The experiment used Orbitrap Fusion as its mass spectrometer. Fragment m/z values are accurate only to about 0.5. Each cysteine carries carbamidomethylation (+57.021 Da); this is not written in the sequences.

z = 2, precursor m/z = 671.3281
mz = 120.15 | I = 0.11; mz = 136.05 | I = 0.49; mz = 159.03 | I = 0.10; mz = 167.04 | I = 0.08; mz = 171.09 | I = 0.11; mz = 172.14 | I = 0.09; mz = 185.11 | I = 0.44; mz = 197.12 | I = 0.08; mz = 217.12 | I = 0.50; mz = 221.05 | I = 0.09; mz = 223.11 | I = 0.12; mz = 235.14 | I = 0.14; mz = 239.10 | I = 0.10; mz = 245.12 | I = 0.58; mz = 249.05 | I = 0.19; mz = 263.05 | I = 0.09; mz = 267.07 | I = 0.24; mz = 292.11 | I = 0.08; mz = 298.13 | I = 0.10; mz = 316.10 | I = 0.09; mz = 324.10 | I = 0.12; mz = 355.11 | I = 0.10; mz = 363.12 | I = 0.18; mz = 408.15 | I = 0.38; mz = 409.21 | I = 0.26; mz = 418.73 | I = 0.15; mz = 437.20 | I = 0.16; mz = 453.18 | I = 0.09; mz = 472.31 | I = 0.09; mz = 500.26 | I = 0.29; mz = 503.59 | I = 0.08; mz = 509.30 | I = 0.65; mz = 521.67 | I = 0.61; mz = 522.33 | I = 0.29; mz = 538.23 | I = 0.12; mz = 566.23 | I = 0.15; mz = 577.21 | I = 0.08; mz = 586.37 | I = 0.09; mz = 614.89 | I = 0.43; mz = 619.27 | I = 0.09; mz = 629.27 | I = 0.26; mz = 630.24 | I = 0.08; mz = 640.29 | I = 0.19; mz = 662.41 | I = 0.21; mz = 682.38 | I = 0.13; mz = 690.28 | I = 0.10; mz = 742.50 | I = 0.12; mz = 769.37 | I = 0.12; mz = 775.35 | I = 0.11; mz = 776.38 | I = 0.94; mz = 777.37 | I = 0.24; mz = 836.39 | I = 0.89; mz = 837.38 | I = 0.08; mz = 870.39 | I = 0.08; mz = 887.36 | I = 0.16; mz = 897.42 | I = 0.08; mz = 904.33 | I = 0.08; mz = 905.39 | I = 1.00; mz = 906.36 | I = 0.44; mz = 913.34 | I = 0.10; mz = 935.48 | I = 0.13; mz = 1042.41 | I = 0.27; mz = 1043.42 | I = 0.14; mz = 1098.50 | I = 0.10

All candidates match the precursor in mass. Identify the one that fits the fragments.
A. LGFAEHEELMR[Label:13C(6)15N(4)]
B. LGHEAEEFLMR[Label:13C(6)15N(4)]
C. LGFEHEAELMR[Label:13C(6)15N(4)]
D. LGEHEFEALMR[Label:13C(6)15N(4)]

It's D: LGEHEFEALMR[Label:13C(6)15N(4)].

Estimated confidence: 0.99
Assignments: immonium F (120.15) | y1-H2O (167.04) | b2 (171.09) | y1 (185.11) | y2-H2O (298.13) | y2 (316.10) | b4 (437.20) | y7 2+ (453.18) | y4 (500.26) | y8 2+ (521.67) | a5 (538.23) | b5 (566.23) | y9-H2O 2+ (577.21) | y9 2+ (586.37) | y10 2+ (614.89) | y5 (629.27) | y5 13C (630.24) | precursor-H2O 2+ (662.41) | y6 (776.38) | y6 13C (777.37) | y7-H2O (887.36) | y7 (905.39) | y7 13C (906.36) | b8 (913.34) | y8 (1042.41) | y8 13C (1043.42)